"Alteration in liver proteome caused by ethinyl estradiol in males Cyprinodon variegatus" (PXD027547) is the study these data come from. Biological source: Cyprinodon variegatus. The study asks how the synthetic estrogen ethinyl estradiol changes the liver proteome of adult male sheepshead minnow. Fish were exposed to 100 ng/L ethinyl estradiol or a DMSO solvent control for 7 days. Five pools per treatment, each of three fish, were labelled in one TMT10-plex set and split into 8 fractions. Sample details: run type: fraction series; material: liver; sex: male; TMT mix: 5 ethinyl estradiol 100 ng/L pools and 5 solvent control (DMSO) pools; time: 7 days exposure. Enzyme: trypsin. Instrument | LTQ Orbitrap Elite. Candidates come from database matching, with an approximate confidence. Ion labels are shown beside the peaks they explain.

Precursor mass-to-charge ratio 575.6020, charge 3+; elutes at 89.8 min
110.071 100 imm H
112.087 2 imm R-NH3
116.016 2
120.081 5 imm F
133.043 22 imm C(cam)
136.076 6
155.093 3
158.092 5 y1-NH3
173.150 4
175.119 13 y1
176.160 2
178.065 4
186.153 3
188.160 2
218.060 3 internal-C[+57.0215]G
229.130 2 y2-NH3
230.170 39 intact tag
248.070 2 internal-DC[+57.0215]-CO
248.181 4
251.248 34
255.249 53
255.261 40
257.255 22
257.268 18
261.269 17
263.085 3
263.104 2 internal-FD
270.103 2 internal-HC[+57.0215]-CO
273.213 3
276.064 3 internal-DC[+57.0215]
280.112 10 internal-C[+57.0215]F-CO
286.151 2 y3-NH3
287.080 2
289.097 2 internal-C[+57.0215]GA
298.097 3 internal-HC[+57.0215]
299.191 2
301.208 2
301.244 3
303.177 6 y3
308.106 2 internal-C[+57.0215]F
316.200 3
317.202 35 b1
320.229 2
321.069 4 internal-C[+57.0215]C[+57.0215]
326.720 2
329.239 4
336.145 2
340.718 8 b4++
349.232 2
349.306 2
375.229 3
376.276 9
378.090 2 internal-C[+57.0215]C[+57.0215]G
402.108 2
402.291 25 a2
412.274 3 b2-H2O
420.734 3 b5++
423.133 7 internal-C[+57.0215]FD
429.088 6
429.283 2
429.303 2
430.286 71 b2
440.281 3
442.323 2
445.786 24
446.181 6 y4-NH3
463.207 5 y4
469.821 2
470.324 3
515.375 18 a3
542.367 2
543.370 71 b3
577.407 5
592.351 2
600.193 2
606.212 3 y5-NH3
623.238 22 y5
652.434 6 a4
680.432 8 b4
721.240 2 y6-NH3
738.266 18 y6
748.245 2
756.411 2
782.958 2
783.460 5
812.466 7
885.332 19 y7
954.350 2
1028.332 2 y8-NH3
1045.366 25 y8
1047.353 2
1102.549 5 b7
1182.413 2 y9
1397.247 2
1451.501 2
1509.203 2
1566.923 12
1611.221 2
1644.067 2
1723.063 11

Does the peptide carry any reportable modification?
Yes, the peptide is modified: a TMT 6/10/11-plex tag on the N-terminus, carbamidomethylation on C5, carbamidomethylation on C8 and carbamidomethylation on C9.

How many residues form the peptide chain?
The peptide has 12 residues.

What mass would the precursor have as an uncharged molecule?
With 1.00728 as the proton mass, (m/z − 1.00728) × 3 = 1723.784 Da.

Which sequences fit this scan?
[+229.1629]-SLLHC[+57.0215]FDC[+57.0215]C[+57.0215]GAR (prob. 99%)